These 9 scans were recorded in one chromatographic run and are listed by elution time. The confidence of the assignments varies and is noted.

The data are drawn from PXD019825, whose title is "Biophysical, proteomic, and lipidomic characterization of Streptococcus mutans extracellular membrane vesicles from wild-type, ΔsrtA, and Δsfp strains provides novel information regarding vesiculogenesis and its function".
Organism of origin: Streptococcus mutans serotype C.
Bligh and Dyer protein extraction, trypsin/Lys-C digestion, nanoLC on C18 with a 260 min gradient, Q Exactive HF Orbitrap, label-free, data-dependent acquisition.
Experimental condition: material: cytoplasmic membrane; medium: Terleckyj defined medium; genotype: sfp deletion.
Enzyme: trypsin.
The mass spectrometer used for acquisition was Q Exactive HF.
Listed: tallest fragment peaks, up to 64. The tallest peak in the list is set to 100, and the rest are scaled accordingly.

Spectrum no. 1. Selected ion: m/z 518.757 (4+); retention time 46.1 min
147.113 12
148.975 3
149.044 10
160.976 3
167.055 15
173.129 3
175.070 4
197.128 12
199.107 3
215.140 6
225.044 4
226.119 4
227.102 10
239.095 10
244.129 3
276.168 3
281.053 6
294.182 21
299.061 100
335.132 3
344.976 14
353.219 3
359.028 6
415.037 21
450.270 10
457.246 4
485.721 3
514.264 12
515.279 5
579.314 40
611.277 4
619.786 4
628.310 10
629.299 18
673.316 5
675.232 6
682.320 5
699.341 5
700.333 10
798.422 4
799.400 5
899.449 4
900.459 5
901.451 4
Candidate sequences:
1. EIKPEMDSDKTVANGYFK 90%
PTMs: none
Backbone bonds with an ion: 8 of 17
Protein match: Zinc ABC transporter substrate-binding protein AdcA (IGS65_001820, A0AAX1K462)
Position in protein: 316-333
Peak annotations: y1 = 147.11 | a2 = 215.14 | y2-H2O = 276.17 | y2 = 294.18 | b3-H2O = 353.22 | b4-H2O = 450.27 | y3 = 457.25 | y4 = 514.26 | b5-H2O = 579.31 | y5-NH3 = 611.28 | y5 = 628.31 | b11-NH3++ = 629.30 | int. PEMDSD = 675.23 | y6-NH3 = 682.32 | y6 = 699.34 | y7 = 798.42 | y8 = 899.45

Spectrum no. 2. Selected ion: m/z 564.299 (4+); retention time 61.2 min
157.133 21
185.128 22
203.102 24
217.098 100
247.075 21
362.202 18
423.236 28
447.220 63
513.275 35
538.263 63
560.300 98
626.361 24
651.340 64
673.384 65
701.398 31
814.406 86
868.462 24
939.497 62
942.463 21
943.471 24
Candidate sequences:
1. RQVELNQAKDEAAQIIDNAK 90%
PTMs: none
Backbone bonds with an ion: 7 of 19
Protein match: ATP synthase subunit b (atpF, P95785)
Position in protein: 67-86
Peak annotations: y4 = 447.22 | b4 = 513.28 | y5 = 560.30 | b5 = 626.36 | y6 = 673.38 | b7 = 868.46 | b8 = 939.50

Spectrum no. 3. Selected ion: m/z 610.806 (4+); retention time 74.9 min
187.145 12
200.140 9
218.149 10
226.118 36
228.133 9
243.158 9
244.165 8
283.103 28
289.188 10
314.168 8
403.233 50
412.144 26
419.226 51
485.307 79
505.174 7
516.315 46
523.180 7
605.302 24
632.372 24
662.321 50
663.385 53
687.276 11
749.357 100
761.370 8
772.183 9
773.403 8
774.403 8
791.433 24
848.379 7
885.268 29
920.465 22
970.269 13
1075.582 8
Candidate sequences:
1. AKLEAMSDEDFKSENIFPQIK 90%
PTMs: none
Backbone bonds with an ion: 5 of 20
Protein match: Glutamate--tRNA ligase (gltX, Q8DVX9)
Position in protein: 411-431
Peak annotations: b2 = 200.14 | y4++ = 243.16 | y4 = 485.31 | y5 = 632.37 | b15++ = 848.38 | y9 = 1075.58

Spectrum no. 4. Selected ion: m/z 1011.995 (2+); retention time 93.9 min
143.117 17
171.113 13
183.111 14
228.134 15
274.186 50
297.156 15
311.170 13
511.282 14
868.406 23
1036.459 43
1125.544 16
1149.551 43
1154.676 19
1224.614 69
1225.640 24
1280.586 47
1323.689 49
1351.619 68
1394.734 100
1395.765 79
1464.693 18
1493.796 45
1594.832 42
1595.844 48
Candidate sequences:
1. QVTETIAMIEEQNFDVR 90%
PTMs: none
Backbone bonds with an ion: 7 of 16
Protein match: UPF0210 protein SMU_73 (SMU_73, Q8DWH7)
Position in protein: 5-21
Peak annotations: b2 = 228.13 | y2 = 274.19 | b3-H2O = 311.17 | y8 = 1036.46 | y9 = 1149.55 | y10 = 1280.59 | y11 = 1351.62 | y12 = 1464.69

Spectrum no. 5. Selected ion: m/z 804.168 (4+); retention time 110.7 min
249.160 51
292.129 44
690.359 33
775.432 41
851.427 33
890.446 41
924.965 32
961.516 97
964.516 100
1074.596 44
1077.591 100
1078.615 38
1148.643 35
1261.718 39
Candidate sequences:
1. SAIKEVFWIYQDQTNELAILNDKYGVR 90%
PTMs: none
Backbone bonds with an ion: 9 of 26
Protein match: Thymidylate synthase (thyA, Q8DUI4)
Position in protein: 66-92
Peak annotations: int. YQ = 292.13 | b7 = 775.43 | y7 = 851.43 | y16++ = 924.97 | b8 = 961.52 | y8 = 964.52 | b9 = 1074.60 | y9 = 1077.59 | y10 = 1148.64 | y11 = 1261.72

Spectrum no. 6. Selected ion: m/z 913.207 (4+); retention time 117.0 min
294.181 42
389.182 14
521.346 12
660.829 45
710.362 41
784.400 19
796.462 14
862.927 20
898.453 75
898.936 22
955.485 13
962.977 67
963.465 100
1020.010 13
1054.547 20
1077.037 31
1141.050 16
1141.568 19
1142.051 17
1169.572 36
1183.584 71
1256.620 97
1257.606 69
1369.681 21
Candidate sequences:
1. RLGIIDDDGIDHVFTGAELNELSDEEFQKVFK 90%
PTMs: none
Backbone bonds with an ion: 14 of 31
Protein match: P-type Ca(2+) transporter (IGS65_004415, A0AAX1K4V7)
Position in protein: 560-591
Peak annotations: y2 = 294.18 | y4 = 521.35 | b12++ = 660.83 | b13++ = 710.36 | y6 = 796.46 | b16++ = 862.93 | b8 = 898.45 | b9 = 955.49 | b18++ = 962.98 | y16++ = 963.47 | y8 = 1054.55 | b21++ = 1141.05 | y9 = 1169.57 | b11 = 1183.58 | y10 = 1256.62 | y11 = 1369.68

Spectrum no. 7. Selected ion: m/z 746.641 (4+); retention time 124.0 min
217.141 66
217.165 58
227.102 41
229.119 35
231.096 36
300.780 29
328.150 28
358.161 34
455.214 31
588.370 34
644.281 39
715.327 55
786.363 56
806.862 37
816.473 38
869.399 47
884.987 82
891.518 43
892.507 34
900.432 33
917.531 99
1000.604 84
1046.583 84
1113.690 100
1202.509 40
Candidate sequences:
1. KQEEEAATEADPTEVELLADIKALLEK 60%
2. other 40%
Peak annotations: int. PTE = 328.15 | int. EVE = 358.16 | b6 = 715.33 | b7 = 786.36 | b8-H2O = 869.40 | y16++ = 891.52 | y9 = 1000.60 | y10 = 1113.69 | b11 = 1202.51

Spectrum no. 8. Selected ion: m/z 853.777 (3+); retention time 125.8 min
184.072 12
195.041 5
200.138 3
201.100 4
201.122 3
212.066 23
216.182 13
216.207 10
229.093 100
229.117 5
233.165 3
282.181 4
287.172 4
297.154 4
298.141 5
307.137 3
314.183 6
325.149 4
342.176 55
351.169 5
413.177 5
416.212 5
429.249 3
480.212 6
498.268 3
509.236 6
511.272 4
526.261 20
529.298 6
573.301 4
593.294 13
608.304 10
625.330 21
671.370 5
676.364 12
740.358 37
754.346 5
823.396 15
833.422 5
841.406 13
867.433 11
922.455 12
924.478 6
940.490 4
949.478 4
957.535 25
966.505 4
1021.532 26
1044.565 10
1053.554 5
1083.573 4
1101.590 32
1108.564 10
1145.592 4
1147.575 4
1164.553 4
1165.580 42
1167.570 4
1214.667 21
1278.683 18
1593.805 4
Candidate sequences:
1. NNIPSNNLVDTVIGSPALFLEGM(+15.99)K 99%
PTMs: oxidation on M23
Backbone bonds with an ion: 15 of 23
Protein match: Triosephosphate isomerase (tpiA, P72484)
Position in protein: 29-52
Peak annotations: a2 = 201.10 | int. TV = 201.12 | b2-NH3 = 212.07 | b2 = 229.09 | int. PAL = 282.18 | y3-CH4SO = 287.17 | y5++ = 297.15 | a3 = 314.18 | b3-NH3 = 325.15 | b3 = 342.18 | y3 = 351.17 | int. PSNN = 413.18 | y4-CH4SO = 416.21 | int. PALF = 429.25 | y4 = 480.21 | a5 = 498.27 | b5-NH3 = 509.24 | y9++ = 511.27 | b5 = 526.26 | y5-CH4SO = 529.30 | y5 = 593.29 | int. PSNNLV = 625.33 | int. PALFLE = 671.37 | y6-CH4SO = 676.36 | y6 = 740.36 | b7 = 754.35 | b8 = 867.43 | y8 = 924.48 | b9-NH3 = 949.48 | y9-CH4SO = 957.54 | b9 = 966.51 | y9 = 1021.53 | y10-CH4SO = 1044.57 | y11-CH4SO = 1101.59 | y10 = 1108.56 | y11-H2O = 1147.58 | b11-H2O = 1164.55 | y11 = 1165.58 | y12 = 1278.68 | y15 = 1593.81

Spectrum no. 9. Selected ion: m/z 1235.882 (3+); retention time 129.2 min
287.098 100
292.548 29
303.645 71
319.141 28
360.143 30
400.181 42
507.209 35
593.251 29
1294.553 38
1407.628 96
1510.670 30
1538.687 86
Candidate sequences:
1. DGNIIEQGSHDQLMAENGFYADLYNSQFTEEVA 60%
2. other 40%
Peak annotations: b3 = 287.10 | int. NGF = 319.14 | b4 = 400.18 | int. FTEE = 507.21 | b12 = 1294.55 | b13 = 1407.63 | b14 = 1538.69